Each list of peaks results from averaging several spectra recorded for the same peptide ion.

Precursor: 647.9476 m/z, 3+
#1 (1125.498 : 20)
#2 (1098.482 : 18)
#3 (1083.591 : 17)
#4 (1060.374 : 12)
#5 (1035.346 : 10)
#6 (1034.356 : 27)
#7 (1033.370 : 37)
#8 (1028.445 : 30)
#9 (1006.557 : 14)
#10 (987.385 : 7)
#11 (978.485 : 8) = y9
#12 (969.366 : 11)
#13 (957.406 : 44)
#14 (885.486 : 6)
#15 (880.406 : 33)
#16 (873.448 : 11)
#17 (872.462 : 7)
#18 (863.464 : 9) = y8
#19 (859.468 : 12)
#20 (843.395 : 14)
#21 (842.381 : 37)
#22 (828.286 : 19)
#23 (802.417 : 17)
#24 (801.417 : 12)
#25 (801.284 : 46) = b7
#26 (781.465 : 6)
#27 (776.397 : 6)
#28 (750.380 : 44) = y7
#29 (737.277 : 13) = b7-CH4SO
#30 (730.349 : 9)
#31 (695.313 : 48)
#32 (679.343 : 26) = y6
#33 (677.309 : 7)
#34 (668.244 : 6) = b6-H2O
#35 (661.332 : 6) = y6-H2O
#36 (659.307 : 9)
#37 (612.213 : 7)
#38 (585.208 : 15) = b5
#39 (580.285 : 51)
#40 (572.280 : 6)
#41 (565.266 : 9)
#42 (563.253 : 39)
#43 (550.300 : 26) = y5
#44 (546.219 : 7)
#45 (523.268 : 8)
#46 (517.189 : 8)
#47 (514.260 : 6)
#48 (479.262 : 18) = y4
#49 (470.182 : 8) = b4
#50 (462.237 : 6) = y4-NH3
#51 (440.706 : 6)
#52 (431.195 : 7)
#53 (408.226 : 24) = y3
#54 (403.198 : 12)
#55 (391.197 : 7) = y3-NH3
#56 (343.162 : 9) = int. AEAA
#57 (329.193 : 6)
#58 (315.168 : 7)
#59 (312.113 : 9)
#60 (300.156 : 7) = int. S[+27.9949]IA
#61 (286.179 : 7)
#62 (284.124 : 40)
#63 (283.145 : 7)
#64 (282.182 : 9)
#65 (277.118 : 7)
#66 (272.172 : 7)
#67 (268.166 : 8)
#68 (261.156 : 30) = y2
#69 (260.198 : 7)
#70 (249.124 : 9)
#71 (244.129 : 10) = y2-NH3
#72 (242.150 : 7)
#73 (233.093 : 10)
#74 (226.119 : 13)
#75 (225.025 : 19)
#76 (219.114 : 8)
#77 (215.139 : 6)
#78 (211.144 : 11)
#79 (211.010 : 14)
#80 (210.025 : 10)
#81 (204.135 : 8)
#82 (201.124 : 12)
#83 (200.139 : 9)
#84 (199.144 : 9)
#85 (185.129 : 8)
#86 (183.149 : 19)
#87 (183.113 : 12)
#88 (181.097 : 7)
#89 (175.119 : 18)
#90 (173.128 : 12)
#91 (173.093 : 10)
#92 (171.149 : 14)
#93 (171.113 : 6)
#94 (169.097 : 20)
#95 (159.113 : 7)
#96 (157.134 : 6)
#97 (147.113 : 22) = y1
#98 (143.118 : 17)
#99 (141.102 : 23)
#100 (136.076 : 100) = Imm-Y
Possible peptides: {"HM[+15.9949]NADTDYS[+27.9949]IAEAAFNK": 0.95}
Modifications: oxidation on M2 and formylation on S9; Calculated mass: 1940.8211 Da; Intensity explained: 29%; Species: Escherichia coli

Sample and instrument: The biological material was derived from Escherichia coli. Fragmentation used: HCD.